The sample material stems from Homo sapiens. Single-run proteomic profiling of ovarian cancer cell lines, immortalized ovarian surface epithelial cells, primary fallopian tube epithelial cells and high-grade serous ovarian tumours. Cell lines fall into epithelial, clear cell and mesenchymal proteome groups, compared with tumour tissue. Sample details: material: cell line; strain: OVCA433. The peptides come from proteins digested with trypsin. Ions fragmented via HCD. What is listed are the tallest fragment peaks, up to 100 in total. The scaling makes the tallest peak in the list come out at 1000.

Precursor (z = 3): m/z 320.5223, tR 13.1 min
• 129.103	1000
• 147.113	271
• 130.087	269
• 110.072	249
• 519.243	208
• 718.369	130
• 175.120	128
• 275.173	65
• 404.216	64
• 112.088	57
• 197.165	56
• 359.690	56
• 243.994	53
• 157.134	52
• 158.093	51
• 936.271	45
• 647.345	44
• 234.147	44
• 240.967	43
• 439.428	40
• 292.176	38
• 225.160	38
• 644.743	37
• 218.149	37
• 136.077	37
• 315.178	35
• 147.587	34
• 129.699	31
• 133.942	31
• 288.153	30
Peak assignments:
147.11 y1 +K
218.15 y2 +A
275.17 y3 +G
404.22 y4 +E
519.24 y5 +D
647.35 y6 +K
718.37 y7 +A
359.69 y7²⁺
129.10 y1-H2O
130.09 y1-NH3
225.16 b2-NH3
Peptide call: KIAKDEGAK
Est. probability: 90%
Modified residues: none; Theoretical neutral mass: 958.5447 Da; Error: +0.3 ppm; Explained intensity: 67%; Bonds covered: 7 of 8; Protein: ADP/ATP translocase 1 (SLC25A4, P12235); Protein positions: 260-268; Residues whose order the peaks leave open: K1-I2